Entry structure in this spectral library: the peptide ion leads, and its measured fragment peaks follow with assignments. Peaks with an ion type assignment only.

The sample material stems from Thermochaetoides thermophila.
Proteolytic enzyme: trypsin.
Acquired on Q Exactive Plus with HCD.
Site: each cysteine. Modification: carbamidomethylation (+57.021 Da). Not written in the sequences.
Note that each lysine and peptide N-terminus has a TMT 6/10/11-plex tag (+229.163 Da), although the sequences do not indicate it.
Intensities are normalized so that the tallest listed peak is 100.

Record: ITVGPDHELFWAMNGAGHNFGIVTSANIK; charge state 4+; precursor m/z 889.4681
[110.071,21] <imm(H)>;
[230.170,10] <cleaved tag>;
[376.274,30] <y1>;
[475.268,30] <b7²⁺>;
[489.358,13] <y2>;
[539.789,100] <b8²⁺>;
[543.369,8] <b3>;
[596.331,64] <b9²⁺>;
[600.390,9] <b4>;
[603.401,23] <y3>;
[669.865,38] <b10²⁺>;
[674.439,17] <y4>;
[759.706,9] <b19³⁺>;
[761.470,27] <y5>;
[762.904,11] <b11²⁺>;
[798.423,25] <b12²⁺>;
[812.470,39] <b6>;
[827.736,14] <b21³⁺>;
[862.518,45] <y6>;
[863.947,5] <b13²⁺>;
[961.586,34] <y7>;
[1016.033,8] <y18²⁺>;
[1074.667,5] <y8>;
[1109.073,10] <y19²⁺>;
[1131.689,17] <y9>;
[1182.606,5] <y20²⁺>;
[1183.109,12] <y20²⁺ 13C>;
[1241.097,5] <b21²⁺>;
[1278.762,11] <y10>;
[1392.800,7] <y11>
Chance of being right: 99%